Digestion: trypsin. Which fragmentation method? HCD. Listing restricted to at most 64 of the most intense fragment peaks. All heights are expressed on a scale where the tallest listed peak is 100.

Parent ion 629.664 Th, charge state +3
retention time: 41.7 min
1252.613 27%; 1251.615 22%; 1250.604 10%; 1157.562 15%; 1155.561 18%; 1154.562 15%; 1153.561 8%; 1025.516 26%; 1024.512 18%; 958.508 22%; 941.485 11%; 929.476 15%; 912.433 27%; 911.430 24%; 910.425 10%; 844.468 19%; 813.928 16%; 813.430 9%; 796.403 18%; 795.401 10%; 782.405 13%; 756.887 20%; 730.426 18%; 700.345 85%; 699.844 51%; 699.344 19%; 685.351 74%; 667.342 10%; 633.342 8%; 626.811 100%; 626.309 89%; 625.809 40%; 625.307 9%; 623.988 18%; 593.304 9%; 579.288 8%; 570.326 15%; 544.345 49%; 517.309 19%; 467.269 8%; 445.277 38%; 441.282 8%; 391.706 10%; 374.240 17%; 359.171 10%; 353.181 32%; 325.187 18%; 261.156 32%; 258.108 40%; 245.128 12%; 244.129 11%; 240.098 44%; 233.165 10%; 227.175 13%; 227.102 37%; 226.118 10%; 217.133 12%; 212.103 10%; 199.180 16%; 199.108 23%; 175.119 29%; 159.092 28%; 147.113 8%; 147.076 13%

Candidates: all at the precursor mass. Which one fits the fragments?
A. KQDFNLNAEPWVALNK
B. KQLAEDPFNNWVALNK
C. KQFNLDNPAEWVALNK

Candidate B: KQLAEDPFNNWVALNK. b and y ions with a match: 9 for A, 17 for B and 10 for C.

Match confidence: almost certain
What each peak is: 147.113 [y1], 261.156 [y2], 374.240 [y3], 445.277 [y4], 544.345 [y5], 730.426 [y6], 844.468 [y7], 958.508 [y8], 441.282 [b4], 570.326 [b5], 685.351 [b6], 782.405 [b7], 391.706 [b7^2], 929.476 [b8], 1157.562 [b10], 579.288 [b10^2], 813.928 [b14^2], 244.129 [y2-NH3], 941.485 [y8-NH3], 593.304 [y10-NH3^2], 667.342 [b6-H2O], 1025.516 [b9-H2O], 623.988 [precursor-NH3^3], 359.171 [PFN internal], 159.092 [Imm-W]